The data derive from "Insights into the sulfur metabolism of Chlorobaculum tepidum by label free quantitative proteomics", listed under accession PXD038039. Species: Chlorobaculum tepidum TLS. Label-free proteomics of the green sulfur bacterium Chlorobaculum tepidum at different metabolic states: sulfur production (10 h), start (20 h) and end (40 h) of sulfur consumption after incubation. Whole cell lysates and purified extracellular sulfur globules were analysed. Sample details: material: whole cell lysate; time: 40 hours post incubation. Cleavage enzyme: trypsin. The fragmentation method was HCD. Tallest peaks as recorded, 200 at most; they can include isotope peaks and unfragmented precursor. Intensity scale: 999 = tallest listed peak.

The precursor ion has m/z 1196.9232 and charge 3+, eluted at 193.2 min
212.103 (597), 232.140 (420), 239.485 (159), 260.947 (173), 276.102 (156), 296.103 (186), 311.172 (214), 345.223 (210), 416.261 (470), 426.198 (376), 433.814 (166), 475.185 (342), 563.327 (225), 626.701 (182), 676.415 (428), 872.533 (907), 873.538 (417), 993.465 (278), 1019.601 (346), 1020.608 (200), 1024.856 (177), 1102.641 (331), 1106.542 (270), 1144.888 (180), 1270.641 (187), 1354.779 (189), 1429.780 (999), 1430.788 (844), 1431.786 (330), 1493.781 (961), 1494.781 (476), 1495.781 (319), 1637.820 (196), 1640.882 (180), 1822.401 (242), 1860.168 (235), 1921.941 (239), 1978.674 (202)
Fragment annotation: y2 at 232.140, y3 at 345.223, y4 at 416.261, y5 at 563.327, y6 at 676.415, y8 at 872.533, y9 at 1019.601, y13 at 1493.781, y10-CH4SO at 1102.641, y13-CH4SO at 1429.780, internal-AM[Oxidation]G at 276.102, internal-PNV at 311.172, internal-PNVD at 426.198, internal-PTEM[Oxidation] at 475.185, y8 iso1 at 873.538, y9 iso1 at 1020.608, y13-CH4SO iso1 at 1430.788, y13-CH4SO iso2 at 1431.786, y13 iso1 at 1494.781, y13 iso2 at 1495.781
Assignment: LYPNVDFYSGLIYQAM[Oxidation]GFPTEM[Oxidation]FPVLFAIGR
Confidence: 0.90
Theoretical neutral mass: 3587.7509 Da; Intensity explained: 69%; Bonds covered: 8 of 30